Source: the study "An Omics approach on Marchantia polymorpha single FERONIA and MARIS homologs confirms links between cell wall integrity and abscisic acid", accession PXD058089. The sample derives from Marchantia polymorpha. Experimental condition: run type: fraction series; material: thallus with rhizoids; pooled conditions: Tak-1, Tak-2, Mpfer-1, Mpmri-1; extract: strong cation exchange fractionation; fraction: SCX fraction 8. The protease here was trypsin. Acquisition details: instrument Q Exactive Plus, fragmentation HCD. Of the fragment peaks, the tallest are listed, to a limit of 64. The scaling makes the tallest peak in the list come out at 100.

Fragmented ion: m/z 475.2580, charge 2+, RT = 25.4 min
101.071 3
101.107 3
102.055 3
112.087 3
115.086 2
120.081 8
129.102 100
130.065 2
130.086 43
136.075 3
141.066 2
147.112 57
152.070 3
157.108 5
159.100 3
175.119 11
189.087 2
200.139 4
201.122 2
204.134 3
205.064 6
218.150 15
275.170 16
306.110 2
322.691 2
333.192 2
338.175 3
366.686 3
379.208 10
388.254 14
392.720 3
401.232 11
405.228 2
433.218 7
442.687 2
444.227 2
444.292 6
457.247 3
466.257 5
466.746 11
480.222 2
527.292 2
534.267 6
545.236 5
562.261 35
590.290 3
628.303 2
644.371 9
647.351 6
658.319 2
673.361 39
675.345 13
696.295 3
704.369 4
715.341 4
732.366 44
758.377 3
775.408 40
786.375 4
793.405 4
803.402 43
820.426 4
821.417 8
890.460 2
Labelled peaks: y1 = 147.112, y2 = 218.150, y3 = 275.170, y4 = 388.254, y7 = 793.405, b3 = 433.218, b4 = 562.261, b5 = 675.345, b5++ = 338.175, b6 = 732.366, b6++ = 366.686, b7 = 803.402, y1-H2O = 129.102, y1-NH3 = 130.086, y2-H2O = 200.139, y2-NH3 = 201.122, b4-NH3 = 545.236, b5-NH3 = 658.319, b6-NH3 = 715.341, b7-NH3 = 786.375, a3 = 405.228, a4 = 534.267, a5 = 647.351, a6 = 704.369, a7 = 775.408, precursor-H2O++ = 466.257, precursor-NH3++ = 466.746, imm. K = 101.107, imm. E = 102.055, imm. R-NH3 = 112.087, imm. F = 120.081
Suggested sequence: RFEELGAK
Match probability: 0.99
Molecular formula: C42H68N12O13
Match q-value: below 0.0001
Species: Marchantia polymorpha
Order not fixed by the main ion series: F2-E3